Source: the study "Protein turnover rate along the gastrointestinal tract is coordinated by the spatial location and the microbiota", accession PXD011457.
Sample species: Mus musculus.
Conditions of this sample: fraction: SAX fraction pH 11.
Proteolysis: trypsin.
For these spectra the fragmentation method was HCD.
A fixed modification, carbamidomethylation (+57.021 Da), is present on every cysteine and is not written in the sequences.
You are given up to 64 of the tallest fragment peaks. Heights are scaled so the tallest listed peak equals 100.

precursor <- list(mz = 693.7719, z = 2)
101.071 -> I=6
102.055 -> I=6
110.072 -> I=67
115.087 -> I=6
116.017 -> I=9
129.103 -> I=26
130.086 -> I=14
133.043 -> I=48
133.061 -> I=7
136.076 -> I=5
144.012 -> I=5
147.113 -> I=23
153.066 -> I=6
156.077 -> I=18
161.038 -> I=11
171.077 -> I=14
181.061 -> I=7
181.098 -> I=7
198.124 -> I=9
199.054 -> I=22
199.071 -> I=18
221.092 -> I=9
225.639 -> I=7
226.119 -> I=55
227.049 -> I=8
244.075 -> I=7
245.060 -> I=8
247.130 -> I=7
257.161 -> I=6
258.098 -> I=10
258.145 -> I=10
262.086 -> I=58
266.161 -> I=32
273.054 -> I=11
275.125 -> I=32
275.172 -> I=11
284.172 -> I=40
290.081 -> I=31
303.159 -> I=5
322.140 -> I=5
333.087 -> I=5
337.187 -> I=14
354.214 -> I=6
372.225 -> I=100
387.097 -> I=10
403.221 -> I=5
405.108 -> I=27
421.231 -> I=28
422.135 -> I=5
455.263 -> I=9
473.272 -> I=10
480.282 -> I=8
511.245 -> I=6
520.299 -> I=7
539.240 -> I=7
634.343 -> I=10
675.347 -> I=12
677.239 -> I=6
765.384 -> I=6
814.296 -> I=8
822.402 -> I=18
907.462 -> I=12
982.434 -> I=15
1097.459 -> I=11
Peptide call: CEDCGMNVHHK (confidence 0.99)
Formula: C53H83N19O19S3
Calculated monoisotopic mass: 1385.5275 Da
Error: +1.3 ppm
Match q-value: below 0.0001
Protein: Protein kinase C delta type (Prkcd, P28867)
Residues: 261-271
Observed mass: 1385.529 Da
Order not fixed by the main ion series: C1-E2
Ions assigned:
m/z 147.113: y1+ +K
m/z 284.172: y2+ +H
m/z 421.231: y3+ +H
m/z 520.299: y4+ +V
m/z 634.343: y5+ +N
m/z 765.384: y6+ +M
m/z 822.402: y7+ +G
m/z 982.434: y8+ +C
m/z 1097.459: y9+ +D
m/z 290.081: b2+ +CE
m/z 405.108: b3+ +D
m/z 129.103: y1-H2O+
m/z 130.086: y1-NH3+
m/z 266.161: y2-H2O+
m/z 403.221: y3-H2O+
m/z 387.097: b3-H2O+
m/z 133.043: a1+
m/z 262.086: a2+
m/z 333.087: internal DCG
m/z 102.055: Imm-E
m/z 110.072: Imm-H